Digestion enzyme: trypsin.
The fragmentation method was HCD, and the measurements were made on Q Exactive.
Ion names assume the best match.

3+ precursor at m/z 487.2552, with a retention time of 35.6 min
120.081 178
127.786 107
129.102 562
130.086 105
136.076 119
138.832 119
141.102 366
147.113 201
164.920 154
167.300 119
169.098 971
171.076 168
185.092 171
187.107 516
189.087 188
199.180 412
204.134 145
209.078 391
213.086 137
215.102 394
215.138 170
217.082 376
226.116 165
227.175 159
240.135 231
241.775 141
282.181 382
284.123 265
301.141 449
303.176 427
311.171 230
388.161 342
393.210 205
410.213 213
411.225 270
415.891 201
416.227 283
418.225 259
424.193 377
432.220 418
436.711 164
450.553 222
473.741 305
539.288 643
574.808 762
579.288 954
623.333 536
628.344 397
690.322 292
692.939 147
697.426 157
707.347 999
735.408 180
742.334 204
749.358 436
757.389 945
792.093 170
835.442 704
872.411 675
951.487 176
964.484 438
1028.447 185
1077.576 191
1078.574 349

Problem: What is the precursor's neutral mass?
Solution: (m/z − 1.00728) × 3 = 1458.744 Da.

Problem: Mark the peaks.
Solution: y3 +AGR at 303.176, y4 +E at 432.220, y5 +F at 579.288, y6 +Q at 707.347, y7 +K at 835.442, y7(2+) at 418.225, y8 +E at 964.484, y9 +L at 1077.576, y9(2+) at 539.288, y10(2+) +A at 574.808, y11(2+) +P at 623.333, y11(3+) at 415.891, b2 +VD at 215.102, y6-NH3 at 690.322, y8-H2O(2+) at 473.741, b7-H2O at 735.408, a2 at 187.107, internal PAL at 282.181, internal DPA at 284.123, internal PALE at 411.225, imm(F) at 120.081, y11(3+) M+1 at 416.227

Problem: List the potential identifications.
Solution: VDPALEKQFEAGR
Reliability: very strong